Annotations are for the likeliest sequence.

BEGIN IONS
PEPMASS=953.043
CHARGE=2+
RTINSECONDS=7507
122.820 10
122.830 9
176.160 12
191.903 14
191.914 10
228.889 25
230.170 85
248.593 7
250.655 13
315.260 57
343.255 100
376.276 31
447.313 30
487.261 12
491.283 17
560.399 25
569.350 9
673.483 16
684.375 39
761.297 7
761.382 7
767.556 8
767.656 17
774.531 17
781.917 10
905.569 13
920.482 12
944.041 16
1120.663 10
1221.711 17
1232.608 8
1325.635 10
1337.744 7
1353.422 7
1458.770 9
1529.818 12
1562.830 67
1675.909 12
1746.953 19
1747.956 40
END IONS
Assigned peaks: {"376.276": "y1+", "447.313": "y2+", "560.399": "y3+", "673.483": "y4+", "774.531": "y5+", "905.569": "y6+", "1120.663": "y8+", "1221.711": "y9+", "1562.830": "y12+", "781.917": "y12++", "343.255": "b1+", "569.350": "b3+", "684.375": "b4+", "1232.608": "b9+", "1458.770": "b11+", "1529.818": "b12+", "315.260": "a1+", "944.041": "parent-H2O++", "230.170": "cleaved tag"}
Peptide call: (tmt)-LPEDTSQMTLLAK(tmt) (0.99)
Elemental formula: C78[13C]8H147N17[15N]2O26S; Matched intensity: 67%; Bond coverage: 10 of 12; Protein match: Bifunctional protein FolD (folD, A0AAX0K2M0); Protein positions: 68-80

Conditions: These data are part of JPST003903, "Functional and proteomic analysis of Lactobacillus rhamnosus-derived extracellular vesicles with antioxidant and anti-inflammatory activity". This sample is of Lacticaseibacillus rhamnosus origin. Recorded for this sample: strain: BS-Pro-8 (KCTC 15876BP); material: bacterial vesicles (extracellular vesicles and cell-derived vesicles, pooled); method: TMT 6-plex, nano-LC C18, Orbitrap Exploris 480; tmt channels: extracellular vesicles and cell-derived vesicles. Digestion enzyme: trypsin. The experiment used HCD for fragmentation.